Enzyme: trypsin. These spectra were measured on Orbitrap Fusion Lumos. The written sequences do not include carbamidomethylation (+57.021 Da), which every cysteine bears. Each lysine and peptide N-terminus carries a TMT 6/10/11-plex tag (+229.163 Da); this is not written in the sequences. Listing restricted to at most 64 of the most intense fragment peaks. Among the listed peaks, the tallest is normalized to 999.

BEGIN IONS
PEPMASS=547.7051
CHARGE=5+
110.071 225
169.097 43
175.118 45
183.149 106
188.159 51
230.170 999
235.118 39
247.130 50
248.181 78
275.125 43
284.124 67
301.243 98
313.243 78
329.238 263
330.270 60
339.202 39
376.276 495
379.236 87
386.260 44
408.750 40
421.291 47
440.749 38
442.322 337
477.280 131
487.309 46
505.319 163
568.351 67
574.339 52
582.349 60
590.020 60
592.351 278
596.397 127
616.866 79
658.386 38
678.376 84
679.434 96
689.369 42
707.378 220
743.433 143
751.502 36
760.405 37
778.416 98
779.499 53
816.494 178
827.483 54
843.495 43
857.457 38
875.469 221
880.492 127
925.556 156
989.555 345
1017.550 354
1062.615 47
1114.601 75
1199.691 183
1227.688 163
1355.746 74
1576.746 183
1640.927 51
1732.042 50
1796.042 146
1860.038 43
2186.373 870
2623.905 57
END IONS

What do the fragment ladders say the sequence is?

The neutral mass of the precursor (m/z 547.7051, 5+) is 2733.489 Da.

y series from the C-terminal end, starting value H2O + H+ (19.018):
y1 376.276: +357.258 = K(+229.16)
y2 505.319: +129.043 = E
y3 592.351: +87.032 = S
y4 707.378: +115.027 = D
y5 778.416: +71.038 = A
y6 875.469: +97.053 = P
End of the y ladder to MH+: 1859.03 = an open gap

For the b series, read from the N-terminus and start from a proton (1.007):
b1 329.238: +328.231 = V with the terminal +229.16
b2 442.322: +113.084 = L/I
b4 596.397: +154.075 = a gap consistent with G + P
b5 743.433: +147.036 = M(+15.99)
b6 880.492: +137.059 = H
b7 1017.550: +137.058 = H
b8 1114.601: +97.051 = P
b9 1227.688: +113.087 = L/I
b10 1355.746: +128.058 = Q
b12 1860.038: +504.292 = a gap consistent with K(+229.16) + M(+15.99)

From these steps alone: VL<gap 154.075>M(ox)HHPLQ<gap 504.292>PADSEK. Mass does not tell L from I, so L stands for either.

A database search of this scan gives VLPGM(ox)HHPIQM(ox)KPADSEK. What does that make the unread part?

PG weighs 154.074, for the gap of 154.075.
M(ox)K(tmt) weighs 504.293, for the gap of 504.292.
Peptide mass: 2733.491 Da (calculated).

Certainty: 99%
Ion assignments:
mz,ion
376.276,y1
505.319,y2
592.351,y3
707.378,y4
778.416,y5
875.469,y6
616.866,y7++
329.238,b1
442.322,b2
596.397,b4
743.433,b5
880.492,b6
440.749,b6++
1017.550,b7
1114.601,b8
1227.688,b9
1355.746,b10
678.376,b10++
1860.038,b12
487.309,y2-H2O
574.339,y3-H2O
689.369,y4-H2O
760.405,y5-H2O
857.457,y6-H2O
679.434,b5-CH4SO
816.494,b6-CH4SO
1796.042,b12-CH4SO
301.243,a1
989.555,a7
1199.691,a9
169.097,internal PA
235.118,internal HP
247.130,internal HH-CO
275.125,internal HH
284.124,internal PAD
339.202,internal PIQ
843.495,internal PIQM(ox)K
110.071,imm(H)
230.170,intact tag